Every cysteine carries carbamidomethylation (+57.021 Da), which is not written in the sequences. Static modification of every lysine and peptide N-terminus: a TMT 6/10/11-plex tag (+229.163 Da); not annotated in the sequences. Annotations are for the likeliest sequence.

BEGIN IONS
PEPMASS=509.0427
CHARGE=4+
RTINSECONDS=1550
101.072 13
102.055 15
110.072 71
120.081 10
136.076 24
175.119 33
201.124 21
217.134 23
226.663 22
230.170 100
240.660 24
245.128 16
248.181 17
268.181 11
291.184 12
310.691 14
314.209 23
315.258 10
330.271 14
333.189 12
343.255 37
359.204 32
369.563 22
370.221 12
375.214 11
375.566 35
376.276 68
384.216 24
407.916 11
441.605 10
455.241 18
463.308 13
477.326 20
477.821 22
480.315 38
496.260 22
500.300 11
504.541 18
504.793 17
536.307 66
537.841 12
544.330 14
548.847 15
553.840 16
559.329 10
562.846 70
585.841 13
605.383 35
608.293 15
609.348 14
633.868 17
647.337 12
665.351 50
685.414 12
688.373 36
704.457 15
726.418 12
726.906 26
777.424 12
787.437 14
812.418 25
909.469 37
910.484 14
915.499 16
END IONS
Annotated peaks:
| m/z | ion |
|---|---|
| 376.276 | y1 |
| 536.307 | y2 |
| 665.351 | y3 |
| 812.418 | y4 |
| 909.469 | y5 |
| 455.241 | y5^2 |
| 633.868 | y6^2 |
| 726.906 | y8^2 |
| 777.424 | y9^2 |
| 343.255 | b1 |
| 480.315 | b2 |
| 240.660 | b2^2 |
| 291.184 | b3^2 |
| 384.216 | b5^2 |
| 562.846 | b6^2 |
| 375.566 | b6^3 |
| 407.916 | b7^3 |
| 647.337 | y3-18 |
| 310.691 | b4-18^2 |
| 375.214 | b5-18^2 |
| 553.840 | b6-18^2 |
| 315.258 | a1 |
| 504.541 | p-18^4 |
| 217.134 | internal PF-28 |
| 245.128 | internal PF |
| 544.330 | internal GEK |
| 102.055 | immonium E |
| 110.072 | immonium H |
| 120.081 | immonium F |
| 230.170 | cleaved tag |
| 504.793 | p-18^4+i |
First choice: IHTGEKPFECK (0.99)
Molecular formula: C83[13C]12H152N19[15N]3O24S
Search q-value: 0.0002
Observed mass: 2032.142 Da
Residues whose order the peaks leave open: G4-E5

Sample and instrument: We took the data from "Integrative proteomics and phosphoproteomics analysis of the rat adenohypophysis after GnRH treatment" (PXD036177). organism=Rattus norvegicus. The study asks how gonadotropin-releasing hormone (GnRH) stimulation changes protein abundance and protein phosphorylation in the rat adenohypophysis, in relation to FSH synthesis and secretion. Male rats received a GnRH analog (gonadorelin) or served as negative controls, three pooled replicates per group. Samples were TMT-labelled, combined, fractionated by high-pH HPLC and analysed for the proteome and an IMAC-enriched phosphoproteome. Experimental condition: material: adenohypophysis; multiplexed conditions: negative control and GnRH (gonadorelin) treated. Digestion of the proteins employed trypsin. MS instrument: Q Exactive HF | fragmentation: HCD.